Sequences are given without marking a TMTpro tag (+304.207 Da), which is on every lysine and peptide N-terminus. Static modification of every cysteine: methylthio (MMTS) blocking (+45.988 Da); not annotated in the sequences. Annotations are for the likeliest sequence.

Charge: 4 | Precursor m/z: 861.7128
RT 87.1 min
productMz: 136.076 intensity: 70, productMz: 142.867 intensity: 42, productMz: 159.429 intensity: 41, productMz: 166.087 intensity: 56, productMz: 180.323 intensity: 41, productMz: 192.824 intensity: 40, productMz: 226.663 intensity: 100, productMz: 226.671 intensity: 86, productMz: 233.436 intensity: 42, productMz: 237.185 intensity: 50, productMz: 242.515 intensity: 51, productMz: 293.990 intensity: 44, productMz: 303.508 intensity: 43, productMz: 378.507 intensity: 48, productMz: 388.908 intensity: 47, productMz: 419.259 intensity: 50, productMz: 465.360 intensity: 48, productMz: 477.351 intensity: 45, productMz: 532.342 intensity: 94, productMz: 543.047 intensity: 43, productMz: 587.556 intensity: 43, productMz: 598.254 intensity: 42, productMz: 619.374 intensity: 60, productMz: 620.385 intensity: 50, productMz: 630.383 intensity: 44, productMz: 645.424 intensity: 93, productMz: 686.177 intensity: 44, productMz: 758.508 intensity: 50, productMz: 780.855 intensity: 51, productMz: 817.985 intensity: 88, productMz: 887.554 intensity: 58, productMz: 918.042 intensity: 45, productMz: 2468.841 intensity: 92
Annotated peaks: 166.087: y1; 419.259: b1; 532.342: b2; 645.424: b3; 758.508: b4; 887.554: b5; 817.985: b9²⁺; 619.374: int. EGK; 136.076: immonium Y
Candidates:
  NIILEEGKEILVGDVGQTVDDPYATF (confidence 90%)
PTMs: only the fixed ones; Theoretical neutral mass: 3442.8369 Da; Source protein: Cofilin-1 (CFL1, P23528); Taxon: Homo sapiens; Neutral mass: 3442.822 Da

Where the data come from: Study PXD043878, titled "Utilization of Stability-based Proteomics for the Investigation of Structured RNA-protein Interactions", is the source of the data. Organism of origin: Homo sapiens. Sample conditions: strain: LNCaP; material: nuclear lysate. Cleavage enzyme: trypsin. Peptides were fragmented with HCD and the spectra were recorded on Orbitrap Exploris 480.